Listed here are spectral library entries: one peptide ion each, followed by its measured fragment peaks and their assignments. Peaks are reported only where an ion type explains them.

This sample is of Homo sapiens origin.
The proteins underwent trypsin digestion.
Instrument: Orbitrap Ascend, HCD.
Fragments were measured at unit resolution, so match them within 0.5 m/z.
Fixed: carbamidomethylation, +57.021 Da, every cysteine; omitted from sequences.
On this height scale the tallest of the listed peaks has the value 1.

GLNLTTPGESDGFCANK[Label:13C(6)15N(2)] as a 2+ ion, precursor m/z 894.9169
143.11/0.11 (a2)
285.11/0.23 (b3)
370.24/0.07 (a4)
398.23/0.07 (b4)
482.18/0.09 (y4-H2O or b5-NH3)
499.31/0.06 (b5)
500.28/0.08 (y4)
582.23/0.09 (b6-H2O)
595.29/0.08 (y11 2+)
704.38/0.17 (y6)
885.95/0.08 (parent-H2O 2+)
906.46/0.10 (y8)
953.58/0.07 (b10-NH3)
1092.41/0.07 (y10)
1189.51/1.00 (y11)
1290.52/0.27 (y12)
1391.58/0.22 (y13)
1504.72/0.18 (y14)
Match confidence: secure, 99%

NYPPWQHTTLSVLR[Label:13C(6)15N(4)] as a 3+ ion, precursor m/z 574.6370
159.09/0.03 (immonium W)
185.08/0.05 (y1)
250.11/0.28 (a2)
468.78/0.03 (y8 2+)
482.23/0.15 (y12 3+)
484.28/0.08 (y4)
523.86/0.06 (y9-H2O 2+)
597.45/0.06 (y5)
625.89/0.06 (y10 2+)
665.43/0.10 (y11-H2O 2+)
674.44/0.33 (y11 2+)
698.53/0.08 (y6)
722.98/1.00 (y12 2+)
799.58/0.09 (y7)
918.56/0.03 (y8-H2O)
919.55/0.04 (y8-NH3)
936.59/0.14 (y8)
1064.62/0.08 (y9)
1250.67/0.04 (y10)
Match confidence: secure, 99%

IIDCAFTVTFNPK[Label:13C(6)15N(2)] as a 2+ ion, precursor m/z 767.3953
137.11/0.15 (y1-H2O)
155.04/0.15 (y1)
199.13/0.86 (a2)
227.13/0.41 (b2)
252.16/0.22 (y2)
342.21/0.15 (b3)
366.17/0.23 (y3)
513.31/0.24 (y4)
614.39/0.34 (y5)
713.43/0.30 (y6)
758.66/0.15 (parent-H2O 2+)
814.47/0.53 (y7)
961.54/0.80 (y8)
1032.66/0.33 (y9)
1192.58/0.31 (y10)
1307.61/1.00 (y11)
Match confidence: secure, 99%

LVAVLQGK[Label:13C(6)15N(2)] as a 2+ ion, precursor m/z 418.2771
137.13/0.28 (y1-H2O)
155.13/0.25 (y1)
185.11/0.95 (a2)
212.07/0.20 (y2)
213.18/0.24 (b2)
284.10/0.16 (b3)
322.22/0.17 (y3-H2O)
323.15/0.26 (y3-NH3)
453.26/0.27 (y4)
623.40/1.00 (y6)
722.42/0.24 (y7)
Match confidence: secure, 99%